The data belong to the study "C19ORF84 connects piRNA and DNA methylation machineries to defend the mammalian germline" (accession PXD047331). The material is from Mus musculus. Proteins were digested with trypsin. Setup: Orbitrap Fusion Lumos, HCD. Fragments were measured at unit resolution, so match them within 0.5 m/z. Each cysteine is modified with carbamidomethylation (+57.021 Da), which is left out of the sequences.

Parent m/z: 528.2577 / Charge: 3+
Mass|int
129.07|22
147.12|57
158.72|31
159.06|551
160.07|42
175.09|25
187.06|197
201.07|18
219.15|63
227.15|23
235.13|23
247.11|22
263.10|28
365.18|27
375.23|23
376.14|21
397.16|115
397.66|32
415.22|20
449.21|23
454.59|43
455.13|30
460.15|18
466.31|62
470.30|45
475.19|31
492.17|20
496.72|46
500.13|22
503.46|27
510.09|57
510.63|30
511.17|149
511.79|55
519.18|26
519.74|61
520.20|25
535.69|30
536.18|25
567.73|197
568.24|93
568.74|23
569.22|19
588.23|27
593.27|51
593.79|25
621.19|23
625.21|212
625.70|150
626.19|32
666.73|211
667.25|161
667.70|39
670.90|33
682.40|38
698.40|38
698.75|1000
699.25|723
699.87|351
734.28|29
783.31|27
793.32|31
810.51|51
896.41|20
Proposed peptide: SVFDILDGEEM(+15.99)RR
Est. probability: 98%
Could also be: -
Formula: C66H107N19O24S; Monoisotopic mass: 1581.7457 Da; Explained intensity: 43%; Cleavages seen: 6 of 12; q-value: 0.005; Observed mass: 1581.751 Da
Assignments: a2 (159.06), y1 (175.09), b2 (187.06), y6++ (397.16), b4 (449.21), y8++ (511.17), y9++ (567.73), y10++ (625.21), y11++ (698.75), y6 (793.32)